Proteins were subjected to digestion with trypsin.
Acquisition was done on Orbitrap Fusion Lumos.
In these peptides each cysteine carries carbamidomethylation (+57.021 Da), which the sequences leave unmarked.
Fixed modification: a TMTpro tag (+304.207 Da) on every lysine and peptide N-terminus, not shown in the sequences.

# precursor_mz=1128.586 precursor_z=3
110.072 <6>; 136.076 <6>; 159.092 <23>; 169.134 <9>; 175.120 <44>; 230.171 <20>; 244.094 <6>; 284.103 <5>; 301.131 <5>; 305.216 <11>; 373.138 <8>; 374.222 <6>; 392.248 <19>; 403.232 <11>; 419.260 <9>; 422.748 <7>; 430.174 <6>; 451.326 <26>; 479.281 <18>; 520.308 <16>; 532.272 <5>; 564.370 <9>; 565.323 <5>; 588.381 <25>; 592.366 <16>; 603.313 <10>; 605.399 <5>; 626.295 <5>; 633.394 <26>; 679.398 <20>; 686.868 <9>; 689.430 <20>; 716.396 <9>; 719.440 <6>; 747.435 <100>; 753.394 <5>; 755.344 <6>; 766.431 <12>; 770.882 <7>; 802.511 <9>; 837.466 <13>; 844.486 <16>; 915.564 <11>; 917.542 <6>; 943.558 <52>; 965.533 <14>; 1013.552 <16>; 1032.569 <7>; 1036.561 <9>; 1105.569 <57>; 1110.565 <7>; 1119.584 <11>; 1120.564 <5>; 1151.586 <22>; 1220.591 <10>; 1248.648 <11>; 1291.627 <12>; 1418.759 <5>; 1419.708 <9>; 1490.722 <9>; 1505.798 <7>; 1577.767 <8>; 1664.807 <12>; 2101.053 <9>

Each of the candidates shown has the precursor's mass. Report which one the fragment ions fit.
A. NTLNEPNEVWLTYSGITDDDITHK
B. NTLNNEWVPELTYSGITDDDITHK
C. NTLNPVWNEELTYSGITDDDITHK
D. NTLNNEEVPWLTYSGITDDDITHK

(C)
b and y ions that find a matching peak: 14 for A, 14 for B, 16 for C and 14 for D.

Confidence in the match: 99%
Annotated peaks: 747.435 -> b4, 943.558 -> b6, 451.326 -> y1, 633.394 -> b3, 588.381 -> y2, 159.092 -> immonium W, 689.430 -> y3, 520.308 -> b2, 844.486 -> b5, 1248.648 -> y8, 915.564 -> a6, 305.216 -> whole tag, 419.260 -> b1, 802.511 -> y4, 373.138 -> internal NEE, 1032.569 -> y6, 1505.798 -> y11, 110.072 -> immonium H, 430.174 -> internal WNE, 136.076 -> immonium Y, 755.344 -> internal PVWNEE, 244.094 -> internal NE, 917.542 -> y5, 719.440 -> a4, 301.131 -> internal WN, 1418.759 -> y10, 605.399 -> a3, 626.295 -> internal PVWNE, 753.394 -> y11++
Likely interfering peptide: SSLSSAQADFNQLAELDR [z=2] - 175.120 -> y1, 403.232 -> y3, 479.281 -> b2, 532.272 -> y4, 592.366 -> b3, 603.313 -> y5, 679.398 -> b4, 716.396 -> y6, 766.431 -> b5, 837.466 -> b6, 965.533 -> b7, 1036.561 -> b8, 1105.569 -> y9, 1151.586 -> b9, 1220.591 -> y10, 1291.627 -> y11, 1490.722 -> y13, 1577.767 -> y14, 1664.807 -> y15